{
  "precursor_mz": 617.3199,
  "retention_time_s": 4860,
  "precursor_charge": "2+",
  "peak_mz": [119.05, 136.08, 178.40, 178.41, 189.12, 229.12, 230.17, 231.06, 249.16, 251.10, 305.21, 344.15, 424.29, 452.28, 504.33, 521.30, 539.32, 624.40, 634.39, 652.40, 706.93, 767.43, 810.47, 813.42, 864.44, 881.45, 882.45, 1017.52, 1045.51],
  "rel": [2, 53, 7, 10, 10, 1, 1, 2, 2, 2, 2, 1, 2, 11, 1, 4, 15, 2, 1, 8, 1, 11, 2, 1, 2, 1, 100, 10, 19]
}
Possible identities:
#1 [TMTpro]-FSLDDYLG | almost certain
Mass error: +0.2 ppm
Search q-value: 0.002
Order not fixed by the main ion series: L7-G8
Assigned peaks: immonium Y (136.08) | y2 (189.12) | internal LD (229.12) | internal DD (231.06) | cleaved tag (305.21) | internal LDD (344.15) | a1 (424.29) | b1 (452.28) | b2-H2O (521.30) | b2 (539.32) | a3 (624.40) | b3-H2O (634.39) | b3 (652.40) | b4 (767.43) | b5-H2O (864.44) | b5 (882.45) | a6 (1017.52) | b6 (1045.51)

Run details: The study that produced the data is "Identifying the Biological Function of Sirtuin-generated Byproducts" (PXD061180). Species: Homo sapiens. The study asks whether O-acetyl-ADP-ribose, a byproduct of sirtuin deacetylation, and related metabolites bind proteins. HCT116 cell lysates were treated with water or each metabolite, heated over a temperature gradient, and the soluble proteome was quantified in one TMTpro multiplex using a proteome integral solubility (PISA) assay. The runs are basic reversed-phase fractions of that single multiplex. Proteins were cut into peptides with trypsin. Recorded with HCD fragmentation (instrument: Orbitrap Fusion Lumos).